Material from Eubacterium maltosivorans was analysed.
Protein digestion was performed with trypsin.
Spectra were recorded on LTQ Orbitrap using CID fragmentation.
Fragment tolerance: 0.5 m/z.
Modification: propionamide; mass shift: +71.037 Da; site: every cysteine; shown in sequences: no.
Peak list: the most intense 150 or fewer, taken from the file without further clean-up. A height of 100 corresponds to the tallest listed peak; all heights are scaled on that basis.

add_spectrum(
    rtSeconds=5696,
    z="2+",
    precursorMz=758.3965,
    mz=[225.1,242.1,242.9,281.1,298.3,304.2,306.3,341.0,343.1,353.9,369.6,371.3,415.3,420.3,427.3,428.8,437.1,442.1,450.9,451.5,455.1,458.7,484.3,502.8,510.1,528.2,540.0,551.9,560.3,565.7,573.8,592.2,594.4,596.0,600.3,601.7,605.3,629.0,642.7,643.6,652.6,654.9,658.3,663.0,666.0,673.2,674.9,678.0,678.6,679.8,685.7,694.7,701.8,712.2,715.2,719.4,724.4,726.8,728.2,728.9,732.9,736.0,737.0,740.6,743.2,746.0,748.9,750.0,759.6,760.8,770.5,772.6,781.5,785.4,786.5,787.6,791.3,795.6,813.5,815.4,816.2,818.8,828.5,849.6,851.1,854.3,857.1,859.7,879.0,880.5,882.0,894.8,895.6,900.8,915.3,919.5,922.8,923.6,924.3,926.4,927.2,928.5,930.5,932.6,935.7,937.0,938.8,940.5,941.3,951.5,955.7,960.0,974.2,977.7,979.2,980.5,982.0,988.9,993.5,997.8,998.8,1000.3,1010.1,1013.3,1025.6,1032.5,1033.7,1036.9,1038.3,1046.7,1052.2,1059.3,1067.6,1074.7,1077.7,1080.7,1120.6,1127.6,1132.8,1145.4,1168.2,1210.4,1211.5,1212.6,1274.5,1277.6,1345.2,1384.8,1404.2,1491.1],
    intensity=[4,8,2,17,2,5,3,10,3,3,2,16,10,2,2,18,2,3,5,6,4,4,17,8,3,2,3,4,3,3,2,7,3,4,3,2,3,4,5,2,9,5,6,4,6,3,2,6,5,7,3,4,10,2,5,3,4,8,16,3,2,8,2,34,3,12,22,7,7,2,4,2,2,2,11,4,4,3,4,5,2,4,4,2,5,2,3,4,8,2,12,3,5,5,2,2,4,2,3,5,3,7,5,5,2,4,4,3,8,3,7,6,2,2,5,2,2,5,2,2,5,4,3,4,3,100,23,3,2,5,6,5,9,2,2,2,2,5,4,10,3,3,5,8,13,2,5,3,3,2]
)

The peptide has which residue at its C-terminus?
It is arginine (R).

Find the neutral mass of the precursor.
The m/z less the proton mass (1.00728), all multiplied by 2, is 1514.778 Da.

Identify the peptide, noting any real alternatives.
IQELPADALNFER
Match confidence: very high, 99%

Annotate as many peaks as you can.
304.2 (y2) | 1032.5 (y9) | 1145.4 (y10) | 1274.5 (y11) | 701.8 (y12^2) | 242.1 (b2) | 371.3 (b3) | 484.3 (b4) | 951.5 (b9) | 1212.6 (b11) | 1127.6 (y10-H2O) | 225.1 (b2-NH3)

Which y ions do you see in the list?
y2, y9, y10, y11 and y12.

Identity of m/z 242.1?
Ion b2 is the peak at m/z 242.1: the first 2 residues (IQ), charge 1+.

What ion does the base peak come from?
The identity of the m/z 1032.5 peak is y9: the last 9 residues (PADALNFER), charge 1+.